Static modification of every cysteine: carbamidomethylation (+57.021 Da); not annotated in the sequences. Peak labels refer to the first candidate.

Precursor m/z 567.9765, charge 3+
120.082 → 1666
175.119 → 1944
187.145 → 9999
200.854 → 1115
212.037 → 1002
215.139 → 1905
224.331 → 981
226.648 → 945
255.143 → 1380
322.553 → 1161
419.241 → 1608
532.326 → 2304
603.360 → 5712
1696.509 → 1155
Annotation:
y1+: 175.119
y3+: 419.241
y4+: 532.326
y5+: 603.360
b2+: 215.139
y2-NH3+: 255.143
a2+: 187.145
immonium F: 120.082
Peptide candidates:
  TLTLADLQNEALFPR: 90%
Bonds covered: 5 of 14

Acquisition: The sample was taken from Verticillium dahliae JR2. Mycelium grown 72 h in potato dextrose medium; lysate GFP-Trap pull-down, glycine elution, chloroform-methanol precipitation, RapiGest, trypsin digestion, StageTip cleanup; nanoLC on PepMap C18 50 cm column, Q Exactive HF, HCD, label-free quantification. Sample details: strain: JR2; material: mycelium; medium: potato dextrose medium; time: 72 h growth; extract: GFP-Trap affinity pull-down. For digestion, trypsin was used. Spectra were acquired on Q Exactive HF. Processing: isotope clusters collapsed and converted to charge 1; other peaks left as measured.